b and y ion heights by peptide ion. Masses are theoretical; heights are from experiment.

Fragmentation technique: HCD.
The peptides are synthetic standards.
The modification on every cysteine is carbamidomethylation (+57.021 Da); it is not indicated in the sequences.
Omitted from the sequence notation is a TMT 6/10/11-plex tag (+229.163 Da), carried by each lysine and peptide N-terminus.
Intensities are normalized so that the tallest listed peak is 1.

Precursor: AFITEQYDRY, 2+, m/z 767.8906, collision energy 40
182.081 | 0.050 (y1)
301.207 | 0.960 (b1)
338.182 | 1.000 (y2)
437.190 | 0.010 (y6++)
448.276 | 0.810 (b2)
453.209 | 0.080 (y3)
561.360 | 0.400 (b3)
616.273 | 0.040 (y4)
662.407 | 0.210 (b4)
677.354 | 0.020 (b9++)
744.331 | 0.120 (y5)
791.450 | 0.190 (b5)
873.374 | 0.030 (y6)
919.509 | 0.080 (b6)
974.421 | 0.050 (y7)
1087.505 | 0.030 (y8)
1197.599 | 0.050 (b8)
1234.574 | 0.040 (y9)

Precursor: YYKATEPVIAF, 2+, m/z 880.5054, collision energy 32
166.086 | 0.020 (y1)
237.123 | 0.020 (y2)
393.234 | 0.020 (b1)
543.323 | 0.060 (b5++)
546.329 | 0.030 (y5)
556.297 | 0.010 (b2)
607.845 | 0.430 (b6++)
656.371 | 0.370 (b7++)
705.905 | 1.000 (b8++)
762.447 | 0.620 (b9++)
797.966 | 0.380 (b10++)
913.555 | 0.030 (b3)
984.592 | 0.030 (b4)
1085.640 | 0.040 (b5)
1204.714 | 0.010 (y9)
1214.682 | 0.180 (b6)
1311.735 | 0.020 (b7)
1367.777 | 0.020 (y10)
1410.803 | 0.070 (b8)
1523.887 | 0.010 (b9)

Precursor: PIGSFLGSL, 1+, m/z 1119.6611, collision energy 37
327.223 | 0.180 (b1)
440.307 | 0.880 (b2)
497.328 | 0.650 (b3)
584.361 | 1.000 (b4)
731.429 | 0.590 (b5)
844.513 | 0.140 (b6)
901.534 | 0.080 (b7)

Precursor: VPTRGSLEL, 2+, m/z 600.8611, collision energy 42
132.102 | 0.120 (y1)
261.145 | 0.050 (y2)
329.239 | 1.000 (b1)
342.224 | 0.140 (b4++)
370.734 | 0.050 (b5++)
374.229 | 0.020 (y3)
414.250 | 0.090 (b6++)
426.291 | 0.020 (b2)
470.793 | 0.060 (b7++)
527.339 | 0.160 (b3)
535.314 | 0.190 (b8++)
674.383 | 0.050 (y6)
775.431 | 0.030 (y7)
872.484 | 0.840 (y8)

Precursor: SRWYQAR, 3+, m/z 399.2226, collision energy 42
175.119 | 1.000 (y1)
237.155 | 0.380 (b2++)
246.156 | 0.380 (y2)
317.202 | 0.250 (b1)
330.195 | 0.130 (b3++)
374.215 | 0.550 (y3)
411.727 | 0.130 (b4++)
473.303 | 0.110 (b2)
537.278 | 0.720 (y4)
723.357 | 0.320 (y5)

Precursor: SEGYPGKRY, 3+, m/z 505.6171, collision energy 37
182.081 | 0.060 (y1)
317.202 | 0.070 (b1)
338.182 | 0.020 (y2)
376.734 | 0.020 (y4++)
425.261 | 0.170 (y5++)
446.245 | 0.270 (b2)
503.266 | 1.000 (b3)
506.793 | 0.030 (y6++)
535.303 | 0.350 (y7++)
589.335 | 0.220 (b7++)
599.825 | 0.200 (y8++)
666.330 | 0.580 (b4)
752.462 | 0.020 (y4)
820.404 | 0.030 (b6)
849.514 | 0.120 (y5)
1012.578 | 0.010 (y6)
1069.599 | 0.020 (y7)
1198.642 | 0.020 (y8)

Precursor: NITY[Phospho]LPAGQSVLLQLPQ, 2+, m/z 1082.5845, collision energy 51
147.076 | 0.520 (y1)
244.129 | 0.790 (y2)
344.213 | 1.000 (b1)
357.213 | 0.010 (y3)
457.297 | 0.740 (b2)
558.345 | 0.780 (b3)
801.375 | 0.780 (b4)
914.459 | 0.670 (b5)
1011.511 | 0.030 (b6)
1082.548 | 0.060 (b7)
1139.570 | 0.030 (b8)